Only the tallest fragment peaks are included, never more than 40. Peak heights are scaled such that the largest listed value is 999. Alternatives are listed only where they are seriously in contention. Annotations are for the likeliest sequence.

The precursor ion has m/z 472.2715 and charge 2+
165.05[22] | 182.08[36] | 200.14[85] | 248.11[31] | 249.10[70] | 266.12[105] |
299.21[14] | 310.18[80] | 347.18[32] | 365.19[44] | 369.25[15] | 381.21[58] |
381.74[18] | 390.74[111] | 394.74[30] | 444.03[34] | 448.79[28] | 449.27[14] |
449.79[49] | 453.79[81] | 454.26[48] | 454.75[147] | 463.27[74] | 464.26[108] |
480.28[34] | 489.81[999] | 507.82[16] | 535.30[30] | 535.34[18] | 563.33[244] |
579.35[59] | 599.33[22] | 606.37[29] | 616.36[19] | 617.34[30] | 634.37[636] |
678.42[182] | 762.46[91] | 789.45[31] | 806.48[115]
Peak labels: {"y1+": 182.08, "AK internal": 200.14, "b2-H2O+": 248.11, "b2-NH3+": 249.10, "b2+": 266.12, "VAK internal": 299.21, "y2+": 310.18, "b3-H2O+": 347.18, "b3+": 365.19, "VVVA internal": 369.25, "y3+": 381.21, "b7++": 381.74, "precursor-H2O++": 463.27, "b4+": 464.26, "y4+": 480.28, "a5+": 535.34, "b5+": 563.33, "y5+": 579.35, "a6+": 606.37, "b6-H2O+": 616.36, "b6-NH3+": 617.34, "b6+": 634.37, "y6+": 678.42, "b7+": 762.46, "y7-NH3+": 789.45, "y7+": 806.48}
ID: HQVVVAKY (0.99)
Bonds covered: 7 of 7; Protein match: WD repeat-containing protein 1 (WDR1, O75083); Taxon: Homo sapiens; Measured neutral mass: 942.528 Da; Residues the ladder does not order: none

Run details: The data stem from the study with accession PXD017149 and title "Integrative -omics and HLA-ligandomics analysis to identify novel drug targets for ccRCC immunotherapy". The origin of the sample is Homo sapiens. Sample conditions: material: tumor tissue; clinical group: clear cell renal cell carcinoma; extract: HLA class I peptides (W6/32 immunoprecipitation). Keep in mind that nobody digested this sample with a protease before measuring it. Note that the data were acquired on LTQ Orbitrap with CID fragmentation.